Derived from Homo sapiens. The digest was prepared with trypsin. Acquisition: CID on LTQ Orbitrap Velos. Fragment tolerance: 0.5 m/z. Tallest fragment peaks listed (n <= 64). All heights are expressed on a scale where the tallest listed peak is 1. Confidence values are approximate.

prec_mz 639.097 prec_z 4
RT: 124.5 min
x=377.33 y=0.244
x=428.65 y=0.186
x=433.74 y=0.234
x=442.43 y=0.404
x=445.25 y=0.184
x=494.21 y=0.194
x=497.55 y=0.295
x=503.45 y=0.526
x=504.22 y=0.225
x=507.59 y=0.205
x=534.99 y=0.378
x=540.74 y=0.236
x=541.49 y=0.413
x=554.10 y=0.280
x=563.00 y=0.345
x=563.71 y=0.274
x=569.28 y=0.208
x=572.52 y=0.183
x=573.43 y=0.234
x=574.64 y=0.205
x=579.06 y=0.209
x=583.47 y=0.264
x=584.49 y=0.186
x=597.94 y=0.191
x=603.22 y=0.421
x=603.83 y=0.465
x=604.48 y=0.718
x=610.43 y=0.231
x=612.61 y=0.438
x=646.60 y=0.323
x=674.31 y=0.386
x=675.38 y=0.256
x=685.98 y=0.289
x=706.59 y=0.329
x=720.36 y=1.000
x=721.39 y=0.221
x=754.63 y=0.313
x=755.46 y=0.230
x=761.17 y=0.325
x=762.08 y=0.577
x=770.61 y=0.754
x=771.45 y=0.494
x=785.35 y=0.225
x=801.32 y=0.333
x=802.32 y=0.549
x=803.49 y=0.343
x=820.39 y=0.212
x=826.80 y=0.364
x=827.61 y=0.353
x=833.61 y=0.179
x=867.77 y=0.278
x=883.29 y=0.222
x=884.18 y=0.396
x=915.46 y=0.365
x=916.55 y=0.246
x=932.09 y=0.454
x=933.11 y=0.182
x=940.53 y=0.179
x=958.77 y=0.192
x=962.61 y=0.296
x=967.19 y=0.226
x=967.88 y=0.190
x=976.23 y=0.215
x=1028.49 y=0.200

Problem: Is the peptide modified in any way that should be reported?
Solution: Yes, a SILAC label on K22.

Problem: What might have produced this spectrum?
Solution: QNHIHGTLLQVFHLLQAYSDSK[Label:2H(4)]
How sure: firm, 99%

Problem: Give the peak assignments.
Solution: 603.22: y5, 674.31: y6 +A, 802.32: y7 +Q, 915.46: y8 +L, 1028.49: y9 +L, 706.59: y12(2+) +VFH, 770.61: y13(2+) +Q, 826.80: y14(2+) +L, 962.61: y17(2+) +GTL, 820.39: b14(2+), 940.53: b16(2+) +LQ, 976.23: b17(2+) +A, 785.35: y7-NH3, 685.98: b12-H2O(2+), 967.19: b17-H2O(2+), 583.47: y10(2+) or y15-H2O(3+), 803.49: y7 iso1, 916.55: y8 iso1

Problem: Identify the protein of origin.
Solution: tRNA (32-2'-O)-methyltransferase regulator THADA (THADA, Q6YHU6), residues 1400 to 1421.

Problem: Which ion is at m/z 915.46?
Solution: Ion y8 is the peak at m/z 915.46: the last 8 residues (LQAYSDSK), charge 1+.